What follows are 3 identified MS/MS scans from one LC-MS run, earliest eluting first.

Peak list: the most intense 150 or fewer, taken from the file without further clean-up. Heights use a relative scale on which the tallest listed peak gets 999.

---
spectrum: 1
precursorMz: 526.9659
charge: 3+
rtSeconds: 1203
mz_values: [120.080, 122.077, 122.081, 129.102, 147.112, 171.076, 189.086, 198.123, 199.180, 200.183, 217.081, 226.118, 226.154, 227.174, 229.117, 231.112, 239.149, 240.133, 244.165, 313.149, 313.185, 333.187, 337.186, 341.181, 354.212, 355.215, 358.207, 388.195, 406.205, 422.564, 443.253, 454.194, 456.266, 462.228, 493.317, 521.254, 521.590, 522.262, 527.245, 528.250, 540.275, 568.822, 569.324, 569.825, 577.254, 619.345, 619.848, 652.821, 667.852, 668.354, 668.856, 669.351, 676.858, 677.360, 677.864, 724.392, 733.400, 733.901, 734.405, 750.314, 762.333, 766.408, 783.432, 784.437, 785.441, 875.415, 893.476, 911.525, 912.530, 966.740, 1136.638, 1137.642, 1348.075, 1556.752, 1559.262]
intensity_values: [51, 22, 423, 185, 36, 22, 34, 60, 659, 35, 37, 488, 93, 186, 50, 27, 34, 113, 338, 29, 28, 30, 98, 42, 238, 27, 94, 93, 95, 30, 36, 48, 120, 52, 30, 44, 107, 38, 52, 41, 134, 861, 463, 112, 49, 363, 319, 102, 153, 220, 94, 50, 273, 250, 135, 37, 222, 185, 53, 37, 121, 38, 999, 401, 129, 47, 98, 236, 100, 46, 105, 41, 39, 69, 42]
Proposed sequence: ILDTPQKPQSLNPK
Match probability: 0.99
Peak labels: 129.102 is y1-H2O; 147.112 is y1; 189.086 is int. DT-CO; 198.123 is int. PQ-CO; 199.180 is a2; 200.183 is a2 13C; 217.081 is int. DT; 226.118 is int. PQ; 226.154 is y2-H2O; 227.174 is b2; 229.117 is int. LD; 244.165 is y2; 313.149 is int. PQS; 341.181 is y3-NH3; 354.212 is int. PQK; 355.215 is int. PQK 13C; 358.207 is y3; 456.266 is y8++; 540.275 is int. PQSLN; 568.822 is y10++; 569.324 is y10++ 13C; 569.825 is y10++ 13C2; 619.345 is y11++; 619.848 is y11++ 13C; 667.852 is y12-H2O++; 668.354 is b6; 676.858 is y12++; 677.360 is y12++ 13C; 677.864 is y12++ 13C2; 724.392 is y13-H2O++; 733.400 is y13++; 733.901 is y13++ 13C; 734.405 is y13++ 13C2; 766.408 is y7-NH3; 783.432 is y7; 784.437 is y7 13C; 785.441 is y7 13C2; 911.525 is y8; 912.530 is y8 13C; 1136.638 is y10; 1137.642 is y10 13C

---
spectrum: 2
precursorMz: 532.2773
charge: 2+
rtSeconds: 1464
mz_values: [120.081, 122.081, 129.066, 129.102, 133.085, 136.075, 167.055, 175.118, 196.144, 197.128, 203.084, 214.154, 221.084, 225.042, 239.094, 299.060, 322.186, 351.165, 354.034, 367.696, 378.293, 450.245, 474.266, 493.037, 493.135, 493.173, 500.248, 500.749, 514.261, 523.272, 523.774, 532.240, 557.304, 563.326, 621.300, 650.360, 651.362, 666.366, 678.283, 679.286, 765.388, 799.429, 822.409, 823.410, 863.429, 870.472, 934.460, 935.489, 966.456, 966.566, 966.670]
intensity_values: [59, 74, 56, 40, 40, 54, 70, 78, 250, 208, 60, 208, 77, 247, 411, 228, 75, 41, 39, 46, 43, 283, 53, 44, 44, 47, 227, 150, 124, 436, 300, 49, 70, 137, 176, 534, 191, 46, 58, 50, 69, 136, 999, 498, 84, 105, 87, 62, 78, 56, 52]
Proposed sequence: QIGDSIQFR
Match probability: 0.90
Peak labels: 120.081 is Imm-F; 175.118 is y1; 214.154 is a2; 322.186 is y2; 450.245 is y3; 523.272 is precursor-H2O++; 523.774 is precursor-H2O++ 13C; 563.326 is y4; 650.360 is y5; 651.362 is y5 13C; 765.388 is y6; 822.409 is y7; 823.410 is y7 13C; 935.489 is y8

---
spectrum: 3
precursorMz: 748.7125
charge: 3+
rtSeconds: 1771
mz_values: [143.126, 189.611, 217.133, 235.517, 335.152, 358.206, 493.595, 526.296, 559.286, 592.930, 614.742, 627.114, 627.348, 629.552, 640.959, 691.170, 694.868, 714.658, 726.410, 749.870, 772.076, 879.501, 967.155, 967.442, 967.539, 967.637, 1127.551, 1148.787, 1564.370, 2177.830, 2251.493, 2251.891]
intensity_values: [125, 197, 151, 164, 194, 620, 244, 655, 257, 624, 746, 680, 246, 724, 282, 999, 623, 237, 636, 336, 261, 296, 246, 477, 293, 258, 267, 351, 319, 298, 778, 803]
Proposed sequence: EKEDIIGGAVDPFM(ox)VTPAPNK
Match probability: 0.90
Peak labels: 358.206 is y3; 526.296 is y5; 559.286 is y10++; 627.348 is y6; 726.410 is y7; 1127.551 is b11

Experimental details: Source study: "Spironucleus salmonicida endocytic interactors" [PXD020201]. The material is from Spironucleus salmonicida. The study looks at the endocytic system of Giardia lamblia and related metamonads, including clathrin heavy chain (CHC) and light chain across lineages. For Spironucleus salmonicida, HA-tagged CHC interactors were identified by native (non-cross-linked) co-immunoprecipitation, with co-IPs from non-transgenic wild-type parasites as controls. Recorded for this sample: extract: native anti-HA co-immunoprecipitation eluate. Proteins were proteolysed with trypsin. Mass spectrometer used: Orbitrap Fusion Lumos.